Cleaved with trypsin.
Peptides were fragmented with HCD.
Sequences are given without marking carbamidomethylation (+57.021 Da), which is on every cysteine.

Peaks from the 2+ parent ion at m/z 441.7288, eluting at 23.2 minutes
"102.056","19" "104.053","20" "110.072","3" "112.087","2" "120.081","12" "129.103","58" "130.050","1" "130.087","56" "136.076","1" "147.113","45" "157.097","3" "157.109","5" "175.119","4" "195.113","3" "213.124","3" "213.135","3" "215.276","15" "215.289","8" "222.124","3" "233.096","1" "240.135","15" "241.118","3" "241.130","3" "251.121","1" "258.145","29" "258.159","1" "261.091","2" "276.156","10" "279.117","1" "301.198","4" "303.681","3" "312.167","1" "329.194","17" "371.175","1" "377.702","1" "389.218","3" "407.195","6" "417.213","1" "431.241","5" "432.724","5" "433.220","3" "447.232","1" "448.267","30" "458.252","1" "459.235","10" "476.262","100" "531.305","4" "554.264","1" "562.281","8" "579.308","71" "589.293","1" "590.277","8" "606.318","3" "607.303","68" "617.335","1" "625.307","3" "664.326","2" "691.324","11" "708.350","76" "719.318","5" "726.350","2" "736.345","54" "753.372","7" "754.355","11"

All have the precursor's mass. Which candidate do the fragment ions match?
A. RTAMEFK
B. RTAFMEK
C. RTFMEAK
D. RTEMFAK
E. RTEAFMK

Answer: B
Series b and y, matched ions: 7 for A, 11 for B, 5 for C, 5 for D and 5 for E.

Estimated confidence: 0.99
Peaks accounted for: b4 476.262; a6 708.350; a5 579.308; b5 607.303; y1-H2O 129.103; y1-NH3 130.087; b6 736.345; y1 147.113; a4 448.267; y2-H2O 258.145; M immonium 104.053; E immonium 102.056; b3 329.194; F immonium 120.081; b4-NH3 459.235; y2 276.156; b5-NH3 590.277; y3 407.195; b6-NH3 719.318; p-H2O²⁺ 432.724; a3 301.198; y5 625.307; p-NH3²⁺ 433.220; b2-NH3 241.130; y6 726.350; R-NH3 immonium 112.087; int(ME) 261.091; b5-H2O 589.293; int(FM-CO) 251.121; int(ME-CO) 233.096; b4-H2O 458.252; b2 258.159; b3-NH3 312.167; y4 554.264; int(FM) 279.117